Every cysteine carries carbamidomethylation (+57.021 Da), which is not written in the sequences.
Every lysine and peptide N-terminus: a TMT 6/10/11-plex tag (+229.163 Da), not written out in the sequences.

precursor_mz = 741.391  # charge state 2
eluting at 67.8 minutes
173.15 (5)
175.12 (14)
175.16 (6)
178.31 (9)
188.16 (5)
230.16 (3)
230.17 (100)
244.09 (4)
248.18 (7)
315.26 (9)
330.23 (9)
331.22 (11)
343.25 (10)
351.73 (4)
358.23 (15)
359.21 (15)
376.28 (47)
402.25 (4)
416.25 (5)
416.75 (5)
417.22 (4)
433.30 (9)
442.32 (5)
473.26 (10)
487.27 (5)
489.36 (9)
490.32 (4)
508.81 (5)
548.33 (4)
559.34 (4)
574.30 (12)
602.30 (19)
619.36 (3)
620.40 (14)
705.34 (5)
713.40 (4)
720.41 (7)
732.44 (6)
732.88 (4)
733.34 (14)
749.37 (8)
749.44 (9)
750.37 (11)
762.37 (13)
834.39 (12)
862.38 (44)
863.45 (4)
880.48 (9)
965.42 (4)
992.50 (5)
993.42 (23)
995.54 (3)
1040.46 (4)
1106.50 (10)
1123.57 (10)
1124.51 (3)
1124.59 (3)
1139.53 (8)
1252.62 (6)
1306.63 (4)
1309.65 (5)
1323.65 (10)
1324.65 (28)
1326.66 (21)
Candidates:
1) ENEMEMIK: confident, 99%
Theoretical neutral mass: 1480.7671 Da; Bond coverage: 7 of 7; Residues the ladder does not order: none
Peak identities: cleaved tag at 230.17 | a(1) at 331.22 | b(1) at 359.21 | y(1) at 376.28 | b(2) at 473.26 | y(2) at 489.36 | a(3) at 574.30 | b(3) at 602.30 | y(3) at 620.40 | a(4) at 705.34 | precursor-NH3^2 at 732.88 | b(4) at 733.34 | y(4) at 749.44 | a(5) at 834.39 | b(5) at 862.38 | y(5)-NH3 at 863.45 | y(5) at 880.48 | a(6) at 965.42 | y(6)-NH3 at 992.50 | b(6) at 993.42 | b(7) at 1106.50 | y(7) at 1123.57

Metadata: Organism(s): Mus musculus. Experimental condition: material: jejunal tissue. Digestion was done with trypsin. Instrument: Orbitrap Fusion Lumos, HCD.